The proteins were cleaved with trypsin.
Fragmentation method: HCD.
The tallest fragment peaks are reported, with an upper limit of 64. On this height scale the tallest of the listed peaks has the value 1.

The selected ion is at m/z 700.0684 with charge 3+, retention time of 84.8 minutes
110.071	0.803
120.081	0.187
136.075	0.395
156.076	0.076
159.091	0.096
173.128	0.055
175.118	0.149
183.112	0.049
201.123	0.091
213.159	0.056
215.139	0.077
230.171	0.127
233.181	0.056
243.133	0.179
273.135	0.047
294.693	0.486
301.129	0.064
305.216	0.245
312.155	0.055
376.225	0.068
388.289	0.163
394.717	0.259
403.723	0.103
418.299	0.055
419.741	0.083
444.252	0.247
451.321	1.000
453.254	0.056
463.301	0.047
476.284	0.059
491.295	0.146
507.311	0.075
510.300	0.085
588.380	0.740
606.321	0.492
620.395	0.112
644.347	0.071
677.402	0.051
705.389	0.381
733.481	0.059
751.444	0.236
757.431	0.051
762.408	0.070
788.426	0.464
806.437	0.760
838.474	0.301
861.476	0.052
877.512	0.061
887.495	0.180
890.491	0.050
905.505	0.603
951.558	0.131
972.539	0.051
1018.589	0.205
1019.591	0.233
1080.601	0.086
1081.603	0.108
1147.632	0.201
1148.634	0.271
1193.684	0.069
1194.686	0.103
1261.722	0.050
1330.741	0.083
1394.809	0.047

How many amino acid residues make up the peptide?
It contains 12 residues.

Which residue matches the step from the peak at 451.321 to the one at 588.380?
Difference 137.059, in line with histidine (H) (residue mass 137.059).

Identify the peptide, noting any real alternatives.
[TMTpro]-WDVTVLELSYHK[TMTpro] 0.99

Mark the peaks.
451.321 [y1] | 110.071 [imm H] | 806.437 [b4] | 588.380 [y2] | 905.505 [b5] | 606.321 [b2] | 294.693 [y2^2+] | 788.426 [b4-H2O] | 136.075 [imm Y] | 705.389 [b3] | 838.474 [y4] | 1148.634 [b7 13C] | 305.216 [tag ion] | 751.444 [y3] | 1019.591 [b6 13C] | 1018.589 [b6] | 1147.632 [b7] | 887.495 [b5-H2O] | 243.133 [internal LE] | 491.295 [b1] | 951.558 [y5] | 1081.603 [y6 13C] | 159.091 [imm W] | 201.123 [internal VT] | 1080.601 [y6] | 419.741 [y4^2+] | 215.139 [internal LE-CO] | 1193.684 [y7] | 376.225 [y3^2+] | 301.129 [internal YH] | 877.512 [a5] | 476.284 [y5^2+] | 213.159 [internal VL] | 173.128 [internal VT-CO] | 183.112 [internal VT-H2O] | 463.301 [a1] | 273.135 [internal YH-CO]

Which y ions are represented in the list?
y1, y2, y3, y4, y5, y6 and y7.

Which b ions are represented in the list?
b1, b2, b3, b4, b5, b6 and b7.

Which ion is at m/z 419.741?
What appears at m/z 419.741 is y4^2+, namely the last 4 residues (SYHK), charge 2+.

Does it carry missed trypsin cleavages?
No site was missed.